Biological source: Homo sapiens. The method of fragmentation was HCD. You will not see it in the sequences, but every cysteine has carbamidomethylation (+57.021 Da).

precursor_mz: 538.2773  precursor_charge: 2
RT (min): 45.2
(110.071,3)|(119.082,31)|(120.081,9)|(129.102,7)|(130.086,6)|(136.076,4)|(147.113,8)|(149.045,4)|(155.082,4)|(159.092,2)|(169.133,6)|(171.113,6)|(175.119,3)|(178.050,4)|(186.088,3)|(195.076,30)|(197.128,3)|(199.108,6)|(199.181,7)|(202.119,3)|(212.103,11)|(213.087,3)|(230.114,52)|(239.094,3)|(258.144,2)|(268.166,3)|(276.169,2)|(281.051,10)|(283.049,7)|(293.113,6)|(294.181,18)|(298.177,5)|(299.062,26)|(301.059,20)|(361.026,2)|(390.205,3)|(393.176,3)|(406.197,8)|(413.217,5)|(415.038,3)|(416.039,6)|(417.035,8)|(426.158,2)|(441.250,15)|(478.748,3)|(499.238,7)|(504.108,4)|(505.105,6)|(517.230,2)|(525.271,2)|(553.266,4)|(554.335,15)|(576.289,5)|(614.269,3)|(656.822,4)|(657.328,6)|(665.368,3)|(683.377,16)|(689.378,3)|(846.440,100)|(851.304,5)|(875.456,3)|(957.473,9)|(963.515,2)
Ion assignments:
- 120.08: Imm-F
- 129.10: y1-18
- 130.09: y1-17
- 136.08: Imm-Y
- 147.11: y1
- 202.12: a2
- 212.10: b2-18
- 213.09: b2-17
- 230.11: b2
- 276.17: y2-18
- 293.11: YE internal
- 294.18: y2
- 390.21: ELF internal
- 393.18: b3
- 406.20: YEL internal
- 441.25: y3
- 478.75: y7-18(2+)
- 553.27: YELF internal
- 554.34: y4
- 665.37: y5-18
- 683.38: y5
- 846.44: y6
- 957.47: y7-17
Sequence: TQYELFFK
Assignment confidence: secure
Runners-up: none in contention
Calculated monoisotopic mass: 1074.5386 Da | Precursor error: +1.3 ppm | Explained intensity: 54% | Bonds covered: 6 of 7 | Species: Homo sapiens | Observed mass: 1074.540 Da | Order not shown by the fragments: T1-Q2